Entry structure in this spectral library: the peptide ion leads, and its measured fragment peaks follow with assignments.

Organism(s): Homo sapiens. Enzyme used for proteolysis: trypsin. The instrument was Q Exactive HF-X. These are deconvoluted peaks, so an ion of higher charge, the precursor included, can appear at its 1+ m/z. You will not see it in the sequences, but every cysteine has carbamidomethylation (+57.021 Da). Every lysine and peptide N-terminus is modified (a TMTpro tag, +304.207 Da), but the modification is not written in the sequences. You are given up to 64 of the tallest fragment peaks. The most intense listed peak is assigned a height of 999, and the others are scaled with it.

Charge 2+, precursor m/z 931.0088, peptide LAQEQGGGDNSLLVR
110.0719 70,
112.0874 24 Imm-R-NH3,
158.0928 23 y1-NH3,
175.1194 272 y1,
230.1708 125,
232.1773 30,
233.1805 67,
257.1613 37 y2-NH3,
274.1879 39 y2,
300.4448 32,
305.2146 192 tag ion,
321.2117 23,
323.2254 158,
387.2720 30 y3,
388.2892 31,
390.3044 182 a1,
404.2839 26,
418.2996 373 b1,
451.3212 69,
489.3369 159 b2,
500.3568 35 y4,
506.3636 26,
548.3746 41,
549.3770 45,
587.3888 39 y5,
589.4000 29 a3,
617.3976 114 b3,
684.4039 47 y6-NH3,
701.4322 575 y6,
720.4217 43,
746.4393 125 b4,
874.4967 102 b5,
898.8391 22,
922.5065 40,
987.5231 62 y10,
988.5278 109,
1010.5981 20,
1098.5590 95 y11-NH3,
1115.5825 148 y11,
1160.5876 67 b9,
1244.6248 123 y12,
1274.6346 22 b10,
1343.6495 43 b11-H2O,
1355.6626 55 y13-NH3,
1362.6667 94,
1373.6874 102,
1426.6981 27 y14-NH3,
1444.7241 285,
1539.8055 24,
1557.8091 60,
1629.8411 61,
1632.8580 46,
1682.8571 142,
1685.8500 21,
1687.8721 208,
1700.8792 741,
1705.8947 999,
1716.9813 23,
1728.8691 37,
1733.8846 55,
1780.9762 23,
1844.9922 79,
1862.0146 808,
2538.3706 25
How sure: firm, 99%

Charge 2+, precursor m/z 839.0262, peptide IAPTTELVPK
110.0717 22,
175.1192 24,
179.1697 12,
230.1704 118,
231.0976 18 int(TE),
232.1768 28,
233.1796 43,
233.1871 13,
264.1345 16,
282.1451 24 int(PTT-H2O),
300.1551 15 int(PTT),
304.2307 13,
305.2141 186 tag ion,
319.2100 12,
323.2249 31,
344.1820 27 int(TEL),
376.7352 19,
387.2341 44,
388.2880 56,
390.3038 190 a1,
392.2488 42,
411.1881 17,
417.2960 12,
418.2989 461 b1,
429.1982 85 int(PTTE),
450.2611 12,
451.3204 131 y1,
461.3400 26 a2,
482.2245 14,
489.3363 419 b2,
500.2349 30,
506.2609 13,
514.2864 27,
524.2728 16,
542.2827 83 int(PTTEL),
547.3723 18,
548.3738 999 y2,
585.3249 18,
595.3094 15,
605.3968 20,
613.3191 46,
613.3553 16,
623.3394 15,
641.3506 37 int(PTTELV),
647.4421 95 y3,
687.4373 55 b4,
712.3869 24,
760.5295 22 y4,
770.4727 49 b5-H2O,
788.4852 31 b5,
889.5256 22,
899.5189 30 b6-H2O,
917.5276 213 b6,
1002.6162 23 a7,
1030.6117 225 b7,
1101.6860 22 a8,
1129.6500 30,
1129.6807 180 b8,
1188.7170 27 y8,
1259.7527 22 y9,
1515.9147 16,
1518.9150 43,
1521.9343 14,
1576.9540 17
How sure: firm, 99%

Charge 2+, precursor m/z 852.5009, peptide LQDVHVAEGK
110.0717 201 Imm-H,
138.0549 103,
173.1500 46,
175.1191 116,
179.1698 49,
204.0869 41,
209.1401 50 int(VH-CO),
230.1704 425,
232.1773 93,
233.1799 209,
237.1346 90 int(VH),
300.4419 71,
305.2141 337 tag ion,
323.2245 138,
376.2528 53,
388.2880 125,
390.3036 149 a1,
406.2632 43,
418.2989 444 b1,
451.3204 414 y1,
504.3131 42,
508.3420 446 y2,
532.3874 36,
546.3580 161 b2,
552.3696 36,
589.4011 35,
637.3839 210 y3,
661.3846 999 b3,
708.4221 725 y4,
732.4582 97 a4,
737.3312 37,
742.3933 52,
760.4531 585 b4,
788.4308 42,
807.4907 313 y5,
808.4771 110,
834.4927 95,
835.4443 73,
841.4641 45,
869.5173 222 a5,
897.5123 986 b5,
912.3948 74,
944.5501 420 y6,
968.5870 104 a6,
996.5803 428 b6,
1043.6180 245 y7,
1067.6172 218 b7,
1153.5430 39,
1158.6464 69 y8,
1196.6626 237 b8,
1253.6908 48 b9,
1268.6882 68 y9-H2O,
1286.7123 51 y9,
1393.7623 39,
1399.7947 52,
1471.8304 49,
1474.8423 50,
1525.8503 87,
1529.8624 69,
1531.8673 51,
1542.8647 586,
1547.8790 937,
1685.9819 74,
1704.0013 853 prec
How sure: firm, 99%

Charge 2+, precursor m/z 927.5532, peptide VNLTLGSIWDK
110.0717 226,
120.0810 75,
159.0917 75 Imm-W,
173.1497 51,
175.1190 117,
228.1343 59 int(NL),
230.1703 442,
232.1770 109,
233.1798 142,
244.0928 59,
248.1938 53,
304.1617 54,
305.2141 558 tag ion,
311.1713 57,
323.2242 98,
376.2879 402 a1,
388.2879 193,
404.2831 696 b1,
418.2988 155,
442.2704 41,
451.3204 999 y1,
490.3311 58 a2,
518.3267 591 b2,
531.3834 167,
546.3609 44,
548.3737 599,
566.3478 359 y2,
603.4158 224 a3,
630.4512 118,
631.4113 415 b3,
688.4313 77,
704.4648 57 a4,
714.4471 180 b4-H2O,
732.4589 521 b4,
745.4797 169,
752.4276 541 y3,
763.4648 84,
817.5477 82 a5,
827.5329 119 b5-H2O,
845.5429 229 b5,
848.4244 42,
865.5115 118 y4,
865.5211 46,
874.5226 260,
902.5644 215 b6,
945.5585 425,
952.5441 112 y5,
961.6014 69 a7,
971.5856 184 b7-H2O,
989.5963 314 b7,
1009.5652 311 y6,
1058.6443 182,
1084.6699 148 b8-H2O,
1102.6796 95 b8,
1122.6488 143 y7,
1172.6796 42,
1223.6971 130 y8,
1302.7284 43,
1403.7878 117 b10,
1450.8267 60 y10,
1674.9379 49,
1679.9550 49,
1692.9645 208,
1697.9778 256
How sure: firm, 99%